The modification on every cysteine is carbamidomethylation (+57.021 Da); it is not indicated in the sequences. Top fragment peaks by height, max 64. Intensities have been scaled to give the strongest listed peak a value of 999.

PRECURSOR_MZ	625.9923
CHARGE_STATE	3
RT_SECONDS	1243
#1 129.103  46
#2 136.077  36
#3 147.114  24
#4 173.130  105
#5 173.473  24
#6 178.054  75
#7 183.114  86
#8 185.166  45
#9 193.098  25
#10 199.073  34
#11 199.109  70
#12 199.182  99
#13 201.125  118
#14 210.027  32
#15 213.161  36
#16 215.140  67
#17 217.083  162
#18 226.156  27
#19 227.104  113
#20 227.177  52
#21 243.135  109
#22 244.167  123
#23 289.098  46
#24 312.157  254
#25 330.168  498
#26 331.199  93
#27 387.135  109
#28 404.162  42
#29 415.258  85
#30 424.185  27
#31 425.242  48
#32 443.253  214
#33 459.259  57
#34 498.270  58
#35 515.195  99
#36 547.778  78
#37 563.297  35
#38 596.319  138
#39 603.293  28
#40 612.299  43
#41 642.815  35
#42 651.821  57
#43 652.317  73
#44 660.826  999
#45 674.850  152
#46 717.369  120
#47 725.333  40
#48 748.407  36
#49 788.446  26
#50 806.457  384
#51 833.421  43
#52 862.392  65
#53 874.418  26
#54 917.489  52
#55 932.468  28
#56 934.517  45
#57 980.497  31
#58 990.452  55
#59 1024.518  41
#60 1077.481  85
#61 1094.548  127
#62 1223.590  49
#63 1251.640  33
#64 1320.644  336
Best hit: ISELIPECQPIHQSPK
Match probability: 99%
Calculated mass: 1874.9560 Da
Explained intensity: 84%
Protein: Exported protein (KsCSTR_21230, Q1Q303)
Protein positions: 133-148
Protein's organism: Kuenenia stuttgartiensis
Precursor neutral mass: 1874.955 Da
Residues whose order the peaks leave open: I1-S2, P10-I11
Marked peaks:
  129.103 y1-H2O
  147.114 y1
  173.130 a2
  183.114 b2-H2O
  199.073 internal SE-H2O
  199.109 internal PE-CO
  199.182 internal LI-CO
  201.125 b2
  215.140 internal EL-CO
  217.083 internal SE
  226.156 y2-H2O
  227.104 internal PE
  227.177 internal LI
  243.135 internal EL
  244.167 y2
  289.098 internal CQ
  312.157 b3-H2O
  330.168 b3
  331.199 y3
  387.135 internal PEC
  415.258 a4
  425.242 b4-H2O
  443.253 b4
  459.259 y4
  515.195 internal PECQ
  547.778 y9²⁺
  563.297 internal PIHQS
  596.319 y5
  603.293 y10-H2O²⁺
  612.299 y10²⁺
  651.821 y11-H2O²⁺
  652.317 y11-NH3²⁺
  660.826 y11²⁺
  717.369 y12²⁺
  725.333 internal PECQPI
  788.446 y7-H2O
  806.457 y7
  917.489 y8-NH3
  934.517 y8
  1094.548 y9
  1223.590 y10
  1320.644 y11

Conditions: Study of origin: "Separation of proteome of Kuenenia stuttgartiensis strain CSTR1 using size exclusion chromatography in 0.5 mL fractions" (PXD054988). The sample was obtained from Candidatus Kuenenia stuttgartensis. Sample details: run type: fraction series; strain: CSTR1; material: cell extract; extract: size exclusion fraction F3 (0.5 mL); fraction: F3. The proteins were cleaved with trypsin. The mass spectrometer used was Orbitrap Fusion, with HCD as the fragmentation method.